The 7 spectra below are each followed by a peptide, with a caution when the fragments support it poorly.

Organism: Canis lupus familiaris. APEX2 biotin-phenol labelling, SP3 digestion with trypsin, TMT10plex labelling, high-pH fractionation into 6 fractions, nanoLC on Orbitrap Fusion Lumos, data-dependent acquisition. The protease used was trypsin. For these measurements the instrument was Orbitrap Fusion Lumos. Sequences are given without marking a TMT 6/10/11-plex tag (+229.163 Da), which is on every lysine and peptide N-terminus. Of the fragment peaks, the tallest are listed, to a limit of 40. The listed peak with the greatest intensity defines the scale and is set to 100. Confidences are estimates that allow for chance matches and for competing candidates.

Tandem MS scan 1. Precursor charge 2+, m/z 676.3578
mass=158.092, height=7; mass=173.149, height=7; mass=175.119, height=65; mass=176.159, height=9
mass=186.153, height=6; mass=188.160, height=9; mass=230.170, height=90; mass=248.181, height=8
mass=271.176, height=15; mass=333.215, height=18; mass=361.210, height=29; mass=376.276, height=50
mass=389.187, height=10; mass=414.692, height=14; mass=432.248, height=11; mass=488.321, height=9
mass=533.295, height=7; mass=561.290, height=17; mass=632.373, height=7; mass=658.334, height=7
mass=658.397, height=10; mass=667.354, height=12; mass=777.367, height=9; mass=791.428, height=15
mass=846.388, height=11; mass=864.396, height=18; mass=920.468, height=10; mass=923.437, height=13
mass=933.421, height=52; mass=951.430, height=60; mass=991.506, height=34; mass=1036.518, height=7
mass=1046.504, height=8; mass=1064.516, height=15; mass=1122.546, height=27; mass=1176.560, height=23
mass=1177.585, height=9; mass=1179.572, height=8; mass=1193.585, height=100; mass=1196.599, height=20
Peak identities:
175.119 y1 +R
488.321 y4 +SIL
791.428 y7 +DTS
920.468 y8 +E
991.506 y9 +A
361.210 b1 +M
432.248 b2 +A
561.290 b3 +E
777.367 b5 +DT
864.396 b6 +S
951.430 b7 +S
1064.516 b8 +I
1177.585 b9 +L
158.092 y1-NH3
271.176 y2-NH3
846.388 b6-H2O
933.421 b7-H2O
1046.504 b8-H2O
333.215 a1
533.295 a3
923.437 a7
1036.518 a8
667.354 precursor-H2O(2+)
230.170 cleaved tag
Candidate sequences:
  MAEDTSSILR: firm

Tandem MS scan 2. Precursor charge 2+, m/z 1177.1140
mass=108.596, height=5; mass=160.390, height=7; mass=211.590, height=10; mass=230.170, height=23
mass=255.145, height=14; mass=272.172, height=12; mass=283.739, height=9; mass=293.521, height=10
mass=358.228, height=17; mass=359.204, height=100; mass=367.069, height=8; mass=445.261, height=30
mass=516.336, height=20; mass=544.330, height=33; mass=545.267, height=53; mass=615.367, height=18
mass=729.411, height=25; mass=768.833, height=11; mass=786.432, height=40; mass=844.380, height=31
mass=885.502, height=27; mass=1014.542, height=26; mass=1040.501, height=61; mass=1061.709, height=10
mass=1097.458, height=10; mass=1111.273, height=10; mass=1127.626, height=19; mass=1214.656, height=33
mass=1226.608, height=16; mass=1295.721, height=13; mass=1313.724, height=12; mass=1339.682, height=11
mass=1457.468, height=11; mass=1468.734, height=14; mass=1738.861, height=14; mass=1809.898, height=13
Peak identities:
272.172 y2 +PR
359.204 y3 +S
545.267 y5 +AD
844.380 y8 +PSD
1040.501 y10 +PV
1226.608 y12 +SV
1339.682 y13 +I
1468.734 y14 +E
1738.861 y17 +NGV
1809.898 y18 +A
358.228 b1 +Q
445.261 b2 +S
544.330 b3 +V
615.367 b4 +A
729.411 b5 +N
786.432 b6 +G
885.502 b7 +V
1014.542 b8 +E
1127.626 b9 +I
1214.656 b10 +S
1313.724 b11 +V
255.145 y2-NH3
1295.721 b11-H2O
516.336 a3
230.170 cleaved tag
Candidate sequences:
  QSVANGVEISVPVPSDADSPR: firm

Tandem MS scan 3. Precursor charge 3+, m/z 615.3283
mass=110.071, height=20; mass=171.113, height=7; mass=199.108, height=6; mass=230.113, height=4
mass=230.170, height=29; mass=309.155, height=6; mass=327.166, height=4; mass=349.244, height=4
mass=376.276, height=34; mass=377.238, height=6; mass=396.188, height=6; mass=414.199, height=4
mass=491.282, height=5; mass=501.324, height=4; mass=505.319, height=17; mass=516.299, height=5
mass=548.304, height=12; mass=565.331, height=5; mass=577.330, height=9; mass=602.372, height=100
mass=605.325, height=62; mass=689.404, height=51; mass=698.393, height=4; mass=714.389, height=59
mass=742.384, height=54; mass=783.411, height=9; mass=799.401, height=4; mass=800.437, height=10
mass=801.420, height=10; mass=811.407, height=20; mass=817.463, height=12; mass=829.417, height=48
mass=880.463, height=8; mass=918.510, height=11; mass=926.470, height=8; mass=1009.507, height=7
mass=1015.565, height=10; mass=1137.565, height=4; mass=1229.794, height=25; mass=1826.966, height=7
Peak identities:
376.276 y1 +K
505.319 y2 +E
602.372 y3 +P
689.404 y4 +S
817.463 y5 +Q
918.510 y6 +T
1015.565 y7 +P
377.238 b1 +F
491.282 b2 +N
548.304 b3 +G
605.325 b4 +G
742.384 b5 +H
829.417 b6 +S
926.470 b7 +P
800.437 y5-NH3
811.407 b6-H2O
1009.507 b8-H2O
1137.565 b9-H2O
349.244 a1
577.330 a4
714.389 a5
801.420 a6
171.113 internal PT-CO
199.108 internal PT
230.113 internal TQ
309.155 internal PTQ-H2O
327.166 internal PTQ
414.199 internal SPTQ
110.071 imm. H
230.170 cleaved tag
Candidate sequences:
  FNGGHSPTQSPEK: firm

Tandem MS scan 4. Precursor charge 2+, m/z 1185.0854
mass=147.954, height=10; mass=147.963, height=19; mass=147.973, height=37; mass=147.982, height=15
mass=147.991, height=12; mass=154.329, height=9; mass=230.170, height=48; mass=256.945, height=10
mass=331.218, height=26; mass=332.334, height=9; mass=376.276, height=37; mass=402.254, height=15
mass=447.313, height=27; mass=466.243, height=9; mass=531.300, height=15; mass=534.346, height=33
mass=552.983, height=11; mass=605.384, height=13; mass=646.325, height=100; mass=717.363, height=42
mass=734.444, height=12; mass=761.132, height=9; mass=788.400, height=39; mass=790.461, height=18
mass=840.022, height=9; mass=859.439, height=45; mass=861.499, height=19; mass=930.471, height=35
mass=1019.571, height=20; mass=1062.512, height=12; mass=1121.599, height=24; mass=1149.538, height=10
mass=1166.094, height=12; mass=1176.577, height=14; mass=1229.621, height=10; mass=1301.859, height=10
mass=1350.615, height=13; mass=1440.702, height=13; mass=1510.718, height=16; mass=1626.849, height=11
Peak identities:
376.276 y1 +K
447.313 y2 +A
534.346 y3 +S
605.384 y4 +A
790.461 y7 +GGA
861.499 y8 +A
1019.571 y10 +SA
331.218 b1 +T
402.254 b2 +A
531.300 b3 +E
646.325 b4 +D
717.363 b5 +A
788.400 b6 +A
859.439 b7 +A
930.471 b8 +A
1350.615 b12
1176.577 precursor-NH3(2+)
230.170 cleaved tag
Candidate sequences:
  TAEDAAAAMSSDSAAGGAASAK: firm

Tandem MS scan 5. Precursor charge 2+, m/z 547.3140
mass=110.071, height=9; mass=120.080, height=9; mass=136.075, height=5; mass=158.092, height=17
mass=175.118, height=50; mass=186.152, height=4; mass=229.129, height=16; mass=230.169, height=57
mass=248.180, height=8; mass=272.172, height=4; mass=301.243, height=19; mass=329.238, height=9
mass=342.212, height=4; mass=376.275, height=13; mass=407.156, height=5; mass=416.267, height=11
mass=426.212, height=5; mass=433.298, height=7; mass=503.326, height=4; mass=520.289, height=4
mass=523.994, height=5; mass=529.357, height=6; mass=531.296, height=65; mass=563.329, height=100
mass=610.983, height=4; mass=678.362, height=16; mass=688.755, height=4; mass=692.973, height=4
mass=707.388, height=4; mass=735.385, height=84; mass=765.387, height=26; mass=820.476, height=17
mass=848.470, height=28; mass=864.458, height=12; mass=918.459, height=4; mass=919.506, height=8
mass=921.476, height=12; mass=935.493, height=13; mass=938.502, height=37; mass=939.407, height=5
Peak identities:
175.118 y1 +R
563.329 y5
765.387 y7 +SD
329.238 b1 +V
416.267 b2 +S
531.296 b3 +D
678.362 b4 +F
735.385 b5 +G
848.470 b6 +L
919.506 b7 +A
158.092 y1-NH3
229.129 y2-NH3
342.212 y3-NH3
301.243 a1
707.388 a5
820.476 a6
407.156 internal SDFG
120.080 imm. F
230.169 cleaved tag
Candidate sequences:
  VSDFGLAR: firm

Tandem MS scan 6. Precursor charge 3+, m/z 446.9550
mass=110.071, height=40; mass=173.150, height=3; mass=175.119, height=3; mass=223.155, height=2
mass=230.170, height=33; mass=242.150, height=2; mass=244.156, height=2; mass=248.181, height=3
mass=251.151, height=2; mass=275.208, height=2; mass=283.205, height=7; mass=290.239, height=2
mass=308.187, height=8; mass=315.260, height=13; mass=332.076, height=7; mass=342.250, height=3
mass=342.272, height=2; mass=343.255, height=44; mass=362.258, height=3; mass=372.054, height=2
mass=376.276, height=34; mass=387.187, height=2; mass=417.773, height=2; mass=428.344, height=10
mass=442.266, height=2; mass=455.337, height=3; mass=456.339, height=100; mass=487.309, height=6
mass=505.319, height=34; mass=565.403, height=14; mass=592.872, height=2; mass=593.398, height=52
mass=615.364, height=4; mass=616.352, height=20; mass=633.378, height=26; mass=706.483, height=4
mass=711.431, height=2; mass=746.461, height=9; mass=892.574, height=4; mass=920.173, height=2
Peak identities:
376.276 y1 +K
505.319 y2 +E
633.378 y3 +Q
746.461 y4 +L
442.266 y5(2+) +H
343.255 b1 +L
456.339 b2 +L
593.398 b3 +H
706.483 b4 +L
417.773 b5(2+) +Q
487.309 y2-H2O
244.156 y2-H2O(2+)
615.364 y3-H2O
616.352 y3-NH3
308.187 y3-H2O(2+)
315.260 a1
428.344 a2
565.403 a3
223.155 internal LH-CO
242.150 internal LQ
251.151 internal LH
110.071 imm. H
230.170 cleaved tag
Candidate sequences:
  LLHLQEK: fair
  ILHLQEK: speculative
The I/L forms fit the peaks equally well.

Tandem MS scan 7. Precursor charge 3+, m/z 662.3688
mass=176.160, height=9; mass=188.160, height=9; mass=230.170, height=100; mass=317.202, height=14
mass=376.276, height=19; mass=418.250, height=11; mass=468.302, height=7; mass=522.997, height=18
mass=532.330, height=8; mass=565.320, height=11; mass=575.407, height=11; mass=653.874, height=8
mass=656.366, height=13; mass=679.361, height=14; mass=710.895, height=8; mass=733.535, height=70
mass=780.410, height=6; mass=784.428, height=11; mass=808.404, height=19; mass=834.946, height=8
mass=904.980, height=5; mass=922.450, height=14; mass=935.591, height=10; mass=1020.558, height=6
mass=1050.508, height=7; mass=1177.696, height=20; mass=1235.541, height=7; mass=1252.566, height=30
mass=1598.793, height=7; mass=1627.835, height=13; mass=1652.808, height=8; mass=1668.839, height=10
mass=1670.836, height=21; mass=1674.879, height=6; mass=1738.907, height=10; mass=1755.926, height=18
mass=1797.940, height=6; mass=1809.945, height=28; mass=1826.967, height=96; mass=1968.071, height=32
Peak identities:
376.276 y1 +K
733.535 y2 +K
935.591 y4 +SD
468.302 y4(2+)
532.330 y5(2+) +Q
1177.696 y6 +N
653.874 y7(2+) +E
710.895 y8(2+) +N
784.428 y9(2+) +F
834.946 y10(2+) +T
317.202 b1 +S
418.250 b2 +T
565.320 b3 +F
679.361 b4 +N
808.404 b5 +E
922.450 b6 +N
1050.508 b7 +Q
1252.566 b9 +SD
1235.541 b9-NH3
780.410 a5
656.366 precursor-H2O(3+)
230.170 cleaved tag
Candidate sequences:
  STFNENQSDKK: firm